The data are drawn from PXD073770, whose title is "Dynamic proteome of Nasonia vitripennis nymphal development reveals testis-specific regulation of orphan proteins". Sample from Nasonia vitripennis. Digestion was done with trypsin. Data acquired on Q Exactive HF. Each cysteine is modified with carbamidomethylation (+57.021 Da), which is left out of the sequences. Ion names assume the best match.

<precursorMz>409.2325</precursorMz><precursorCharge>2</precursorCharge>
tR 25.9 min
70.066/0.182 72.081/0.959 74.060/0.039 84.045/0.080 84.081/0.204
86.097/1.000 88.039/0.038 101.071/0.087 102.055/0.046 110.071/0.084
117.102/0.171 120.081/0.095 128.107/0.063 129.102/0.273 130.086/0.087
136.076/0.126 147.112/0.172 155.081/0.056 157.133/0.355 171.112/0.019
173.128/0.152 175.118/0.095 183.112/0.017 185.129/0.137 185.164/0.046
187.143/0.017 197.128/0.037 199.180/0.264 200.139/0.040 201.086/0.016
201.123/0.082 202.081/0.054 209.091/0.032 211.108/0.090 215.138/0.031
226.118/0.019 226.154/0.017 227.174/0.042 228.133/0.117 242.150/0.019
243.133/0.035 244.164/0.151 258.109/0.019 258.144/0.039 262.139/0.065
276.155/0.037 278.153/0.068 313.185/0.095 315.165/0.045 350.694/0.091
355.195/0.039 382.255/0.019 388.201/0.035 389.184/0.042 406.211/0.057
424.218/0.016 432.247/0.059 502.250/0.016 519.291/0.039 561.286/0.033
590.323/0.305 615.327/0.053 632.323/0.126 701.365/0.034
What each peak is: 147.11 is y1; 278.15 is y2; 406.21 is y3; 519.29 is y4; 590.32 is y5; 228.13 is b2; 129.10 is y1-H2O; 130.09 is y1-NH3; 388.20 is y3-H2O; 389.18 is y3-NH3; 701.37 is y6-NH3; 211.11 is b2-NH3; 200.14 is a2; 157.13 is AL-CO internal; 185.13 is AL internal; 242.15 is LQ internal; 313.19 is QAL internal; 72.08 is immonium V; 84.05 is immonium Q-NH3; 84.08 is immonium K-NH3; 86.10 is immonium L/I; 101.07 is immonium Q
Sequence: VQALQMK
Confidence: near certain, 99%
Next best: nothing close
Formula: C35H64N10O10S
Bond coverage: 5 of 6
Taxon: Nasonia vitripennis
Order taken from the database: V1-Q2